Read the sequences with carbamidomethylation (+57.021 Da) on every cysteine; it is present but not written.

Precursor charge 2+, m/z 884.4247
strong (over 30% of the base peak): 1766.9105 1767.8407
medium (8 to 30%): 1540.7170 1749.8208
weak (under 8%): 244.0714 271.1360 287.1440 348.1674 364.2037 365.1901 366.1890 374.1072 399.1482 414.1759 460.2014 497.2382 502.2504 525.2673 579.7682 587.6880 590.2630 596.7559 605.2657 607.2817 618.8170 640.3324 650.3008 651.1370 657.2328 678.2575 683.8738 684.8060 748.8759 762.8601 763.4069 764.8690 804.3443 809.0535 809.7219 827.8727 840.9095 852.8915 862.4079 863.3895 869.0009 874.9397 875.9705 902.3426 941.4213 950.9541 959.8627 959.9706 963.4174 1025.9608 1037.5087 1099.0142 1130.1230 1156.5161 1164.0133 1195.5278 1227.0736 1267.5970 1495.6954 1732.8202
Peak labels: y13 at 1540.72, y14++ at 827.87, b3 at 365.19, b4 at 502.25, b8 at 963.42, b3-NH3 at 348.17, prec at 1767.84
Putative IDs: {"LNHHTECAPMLFAAR": "90%"}
Mods: only the fixed ones
Chemical formula: C76H118N24O21S2
Theoretical neutral mass: 1766.8345 Da
Precursor error: +0.2 ppm
Explained intensity: 39%
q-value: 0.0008
Precursor neutral mass: 1766.835 Da

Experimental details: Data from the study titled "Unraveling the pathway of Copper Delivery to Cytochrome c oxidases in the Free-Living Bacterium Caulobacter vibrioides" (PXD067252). Sample organism: Caulobacter vibrioides NA1000. Sample details: strain: NA1000; material: whole cells. Protease: trypsin. Run on timsTOF Pro.